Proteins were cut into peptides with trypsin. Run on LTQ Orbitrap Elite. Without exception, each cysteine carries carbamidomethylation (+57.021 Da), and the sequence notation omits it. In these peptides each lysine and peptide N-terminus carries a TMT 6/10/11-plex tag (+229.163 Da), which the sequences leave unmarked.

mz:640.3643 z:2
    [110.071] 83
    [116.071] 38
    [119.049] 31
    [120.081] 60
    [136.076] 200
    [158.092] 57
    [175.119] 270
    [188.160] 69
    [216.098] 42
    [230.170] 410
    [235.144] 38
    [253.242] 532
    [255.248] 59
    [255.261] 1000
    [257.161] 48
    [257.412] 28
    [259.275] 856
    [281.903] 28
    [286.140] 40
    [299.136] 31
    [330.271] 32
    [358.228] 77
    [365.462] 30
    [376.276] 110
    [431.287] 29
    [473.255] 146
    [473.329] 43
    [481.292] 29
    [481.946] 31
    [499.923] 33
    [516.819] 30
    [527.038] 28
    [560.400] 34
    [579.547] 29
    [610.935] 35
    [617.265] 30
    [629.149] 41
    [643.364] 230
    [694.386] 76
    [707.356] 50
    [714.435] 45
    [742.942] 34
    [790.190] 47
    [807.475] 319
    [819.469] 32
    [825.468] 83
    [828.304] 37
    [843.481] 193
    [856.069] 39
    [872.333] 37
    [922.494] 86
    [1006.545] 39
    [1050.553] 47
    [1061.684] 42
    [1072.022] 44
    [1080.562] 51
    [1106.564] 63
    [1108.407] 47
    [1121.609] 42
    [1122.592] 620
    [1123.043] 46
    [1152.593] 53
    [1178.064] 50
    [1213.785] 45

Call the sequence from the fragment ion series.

Since the precursor at m/z 640.3643 has charge 2+, its neutral mass is 1278.714 Da.

y series, read from the C-terminus, beginning at water plus a proton (19.018):
y1 175.119: +156.101 = R
y 694.386: +519.267 = a gap (residues unknown)
y 807.475: +113.089 = L/I
y 922.494: +115.019 = D
From the final y ion to the whole peptide (MH+): 357.23 = Q with the terminal +229.16

b ladder as read from the N-terminus, with a proton (1.007) as the base:
b1 358.228: +357.221 = Q with the terminal +229.16
b2 473.255: +115.027 = D
b4 643.364: +170.109 = a gap that fits A + V, or G + L/I (order open)
b6 843.481: +200.117 = a gap that fits L/I + S, or T + V (order open)
b7 1006.545: +163.064 = Y
From the final b ion to the full peptide (MH+, water subtracted): 255.17 = a gap that fits R + V (order open)

From b 643.364, y 694.386 and the neutral mass: 57.02 = G
From b 1006.545, y 175.119 and the neutral mass: 99.06 = V

What the steps support is QDLG(200.117 Da)YVR; they leave the rest open. Mass does not tell L from I, so L stands for either.

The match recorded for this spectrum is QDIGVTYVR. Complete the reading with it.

VT weighs 200.116, for the gap of 200.117.
Its calculated mass is 1278.713 Da, and the precursor gives 1278.714.

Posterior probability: 0.99
Marked peaks: {"175.119": "y1", "694.386": "y6", "807.475": "y7", "922.494": "y8", "358.228": "b1", "473.255": "b2", "643.364": "b4", "843.481": "b6", "1006.545": "b7", "158.092": "y1-NH3", "257.161": "y2-NH3", "825.468": "b6-H2O", "286.140": "internal DIG", "136.076": "imm Y", "230.170": "intact tag"}